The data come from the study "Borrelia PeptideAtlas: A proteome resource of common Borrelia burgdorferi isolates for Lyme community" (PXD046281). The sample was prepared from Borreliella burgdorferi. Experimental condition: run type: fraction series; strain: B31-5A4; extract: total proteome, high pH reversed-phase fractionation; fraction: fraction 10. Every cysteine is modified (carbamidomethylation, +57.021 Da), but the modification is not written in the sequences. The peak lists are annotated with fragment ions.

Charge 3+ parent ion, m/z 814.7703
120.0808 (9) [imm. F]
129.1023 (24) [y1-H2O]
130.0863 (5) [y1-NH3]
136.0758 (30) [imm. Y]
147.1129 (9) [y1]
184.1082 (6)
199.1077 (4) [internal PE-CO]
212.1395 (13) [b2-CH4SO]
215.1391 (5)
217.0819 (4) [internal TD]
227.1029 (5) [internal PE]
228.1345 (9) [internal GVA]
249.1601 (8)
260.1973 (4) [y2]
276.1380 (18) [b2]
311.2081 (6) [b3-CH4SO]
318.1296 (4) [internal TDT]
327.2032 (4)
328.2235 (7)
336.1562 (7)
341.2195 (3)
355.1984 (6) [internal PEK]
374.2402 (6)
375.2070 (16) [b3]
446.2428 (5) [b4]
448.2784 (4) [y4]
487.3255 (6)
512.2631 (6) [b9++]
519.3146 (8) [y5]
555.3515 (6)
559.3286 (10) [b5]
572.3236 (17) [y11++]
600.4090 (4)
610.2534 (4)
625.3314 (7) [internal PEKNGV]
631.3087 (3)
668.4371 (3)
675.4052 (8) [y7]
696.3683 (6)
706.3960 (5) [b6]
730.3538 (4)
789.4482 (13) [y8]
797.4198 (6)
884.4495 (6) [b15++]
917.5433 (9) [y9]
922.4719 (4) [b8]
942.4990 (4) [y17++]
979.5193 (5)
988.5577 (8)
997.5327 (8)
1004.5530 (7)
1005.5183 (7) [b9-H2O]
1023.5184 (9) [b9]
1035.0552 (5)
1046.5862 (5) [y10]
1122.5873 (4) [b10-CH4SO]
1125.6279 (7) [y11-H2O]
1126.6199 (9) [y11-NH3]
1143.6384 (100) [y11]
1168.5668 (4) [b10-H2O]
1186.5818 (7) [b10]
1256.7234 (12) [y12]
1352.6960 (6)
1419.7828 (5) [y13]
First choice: M[Oxidation]KVAIFTDTYIPEKNGVATSIK
Estimated confidence: 99%
Modified residues: oxidation on M1 | Theoretical neutral mass: 2441.2876 Da | Error: +0.6 ppm | Backbone bonds with an ion: 17 of 21 | Observed mass: 2441.289 Da | Order not fixed by the main ion series: M1-K2, T7-D8, G16-V17, T19-S20